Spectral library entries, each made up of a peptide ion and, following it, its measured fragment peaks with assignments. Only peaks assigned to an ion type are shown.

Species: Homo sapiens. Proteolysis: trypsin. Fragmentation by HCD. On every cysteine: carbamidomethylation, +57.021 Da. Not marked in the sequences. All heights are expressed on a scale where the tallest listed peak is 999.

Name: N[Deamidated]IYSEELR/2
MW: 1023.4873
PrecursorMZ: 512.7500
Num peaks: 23
136.076 317 imm Y
158.093 16 y1-NH3
175.119 80 y1
201.124 999 a2
217.083 12 int. SE
223.108 36 int. YS-CO
229.119 147 b2
233.092 11 int. YS-H2O
251.103 35 int. YS
271.176 22 y2-NH3
288.203 144 y2
346.125 22 int. SEE
392.182 13 b3
398.695 23 y6++
417.246 81 y3
509.189 16 int. YSEE
528.278 14 y4-H2O
546.289 135 y4
615.311 22 y5-H2O
633.321 533 y5
778.374 53 y6-H2O
779.365 44 y6-NH3
796.384 981 y6
Reliability: very high